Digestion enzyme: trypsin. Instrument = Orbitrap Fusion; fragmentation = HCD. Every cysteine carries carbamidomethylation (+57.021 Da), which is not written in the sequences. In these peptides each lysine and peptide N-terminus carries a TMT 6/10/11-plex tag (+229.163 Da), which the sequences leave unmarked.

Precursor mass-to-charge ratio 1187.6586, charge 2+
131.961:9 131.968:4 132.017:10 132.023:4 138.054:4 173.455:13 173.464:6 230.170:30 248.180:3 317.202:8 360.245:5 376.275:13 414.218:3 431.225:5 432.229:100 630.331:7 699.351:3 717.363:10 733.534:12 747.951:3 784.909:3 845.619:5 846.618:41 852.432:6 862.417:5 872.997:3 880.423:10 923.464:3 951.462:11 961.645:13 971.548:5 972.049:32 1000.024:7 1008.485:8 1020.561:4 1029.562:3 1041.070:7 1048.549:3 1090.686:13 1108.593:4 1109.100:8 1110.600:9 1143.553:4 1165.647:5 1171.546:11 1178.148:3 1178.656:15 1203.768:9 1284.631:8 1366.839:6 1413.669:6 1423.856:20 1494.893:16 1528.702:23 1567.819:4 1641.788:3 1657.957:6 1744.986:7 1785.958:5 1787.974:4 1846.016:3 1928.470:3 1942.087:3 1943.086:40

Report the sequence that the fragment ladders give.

The neutral mass calculated from the precursor m/z 1187.6586 and charge 2+ is 2373.303 Da.

The y series goes from the C-terminus, and its starting value is water plus a proton (19.018):
y1 376.275: +357.257 = K(+229.16)
y2 733.534: +357.259 = K(+229.16)
y3 846.618: +113.084 = L/I
y4 961.645: +115.027 = D
y5 1090.686: +129.041 = E
y6 1203.768: +113.082 = L/I
y7 1366.839: +163.071 = Y
y8 1423.856: +57.017 = G
y9 1494.893: +71.037 = A
y10 1657.957: +163.064 = Y
y11 1744.986: +87.029 = S
y13 1943.086: +198.100 = a gap that may be P + T (this step gives no order)
Subtract the last y ion from the whole peptide (MH+): 431.22 = a gap that may be A + M, or D + S, after taking off the terminal +229.16 (this step gives no order)

Reading the b ions from the N-terminus, with a proton (1.007) as the start:
b1 317.202: +316.195 = S with the terminal +229.16
b2 432.229: +115.027 = D
b4 630.331: +198.102 = a gap that may be P + T (this step gives no order)
b5 717.363: +87.032 = S
b6 880.423: +163.060 = Y
b7 951.462: +71.039 = A
b8 1008.485: +57.023 = G
b9 1171.546: +163.061 = Y
b10 1284.631: +113.085 = L/I
b11 1413.669: +129.038 = E
b12 1528.702: +115.033 = D
b13 1641.788: +113.086 = L/I
What remains between the final b ion and the whole peptide (MH+, less water)? 714.51 = possibly K(+229.16) + K(+229.16)

Putting the steps together: SD[198.102]SYAGYLEDLKK. This is not a full sequence. L stands for leucine or isoleucine, which have the same mass.

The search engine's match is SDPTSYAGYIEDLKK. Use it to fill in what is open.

PT weighs 198.100, for the gap of 198.102.
Calculated mass 2373.304 Da; observed 2373.303 Da.

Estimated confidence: 0.99
Peak identities:
ion	m/z
intact tag	230.170
b1	317.202
y1	376.275
b2-H2O	414.218
b2	432.229
b4	630.331
b5-H2O	699.351
b5	717.363
y2	733.534
y9 2+	747.951
y3	846.618
a6	852.432
b6-H2O	862.417
y11 2+	872.997
b6	880.423
a7	923.464
b7	951.462
y4	961.645
y13 2+	972.049
b14 2+	1000.024
b8	1008.485
y14-H2O 2+	1020.561
y14 2+	1029.562
y5	1090.686
a9	1143.553
b9	1171.546
precursor-H2O 2+	1178.656
y6	1203.768
b10	1284.631
y7	1366.839
b11	1413.669
y8	1423.856
y9	1494.893
b12	1528.702
b13	1641.788
y10	1657.957
y11	1744.986
y13	1943.086